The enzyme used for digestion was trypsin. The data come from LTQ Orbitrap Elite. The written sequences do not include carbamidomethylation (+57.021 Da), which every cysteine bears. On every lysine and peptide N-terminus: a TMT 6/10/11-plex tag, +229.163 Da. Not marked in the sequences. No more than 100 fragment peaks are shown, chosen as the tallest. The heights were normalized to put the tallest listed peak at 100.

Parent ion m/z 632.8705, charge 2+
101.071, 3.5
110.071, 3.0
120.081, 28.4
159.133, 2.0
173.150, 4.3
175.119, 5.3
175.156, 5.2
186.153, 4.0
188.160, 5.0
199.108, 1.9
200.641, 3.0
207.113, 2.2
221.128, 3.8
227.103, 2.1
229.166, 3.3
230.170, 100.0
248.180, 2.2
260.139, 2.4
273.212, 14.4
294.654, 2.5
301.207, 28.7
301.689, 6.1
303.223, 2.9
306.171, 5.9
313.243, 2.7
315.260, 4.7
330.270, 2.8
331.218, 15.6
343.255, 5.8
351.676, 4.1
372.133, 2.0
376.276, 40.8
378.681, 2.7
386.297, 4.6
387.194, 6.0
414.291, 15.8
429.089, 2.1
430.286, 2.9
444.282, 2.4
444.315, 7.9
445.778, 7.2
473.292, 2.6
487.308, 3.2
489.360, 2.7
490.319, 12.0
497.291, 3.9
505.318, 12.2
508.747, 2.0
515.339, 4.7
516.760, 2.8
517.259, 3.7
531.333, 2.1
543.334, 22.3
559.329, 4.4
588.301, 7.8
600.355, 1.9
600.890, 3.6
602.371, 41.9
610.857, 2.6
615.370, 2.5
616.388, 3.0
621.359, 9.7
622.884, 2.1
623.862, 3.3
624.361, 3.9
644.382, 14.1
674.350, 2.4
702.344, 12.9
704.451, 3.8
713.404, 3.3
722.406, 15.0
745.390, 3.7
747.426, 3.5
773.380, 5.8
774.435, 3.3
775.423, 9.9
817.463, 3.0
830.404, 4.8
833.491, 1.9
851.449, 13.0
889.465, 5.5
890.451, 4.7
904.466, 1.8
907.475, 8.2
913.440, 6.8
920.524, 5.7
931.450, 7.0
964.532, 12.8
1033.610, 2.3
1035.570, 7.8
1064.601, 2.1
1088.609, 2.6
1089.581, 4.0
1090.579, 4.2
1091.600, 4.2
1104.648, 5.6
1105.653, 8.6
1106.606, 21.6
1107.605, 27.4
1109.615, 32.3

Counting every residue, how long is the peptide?
Length: 7 residues.

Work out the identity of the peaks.
376.276 y1, 490.319 y2, 621.359 y3, 722.406 y4, 851.449 y5, 964.532 y6, 301.207 b1, 414.291 b2, 543.334 b3, 644.382 b4, 775.423 b5, 889.465 b6, 473.292 y2-17, 273.212 a1, 386.297 a2, 515.339 a3, 616.388 a4, 747.426 a5, 623.862 prec-18(2+), 624.361 prec-17(2+), 230.170 cleaved tag

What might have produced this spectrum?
{"ALETMNK": "99%"}

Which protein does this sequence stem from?
Myelin expression factor 2 (Myef2, A0A0G2K402), residues 148 to 154; it is shared, with other genes numbering 1.

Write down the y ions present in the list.
y1, y2, y3, y4, y5 and y6.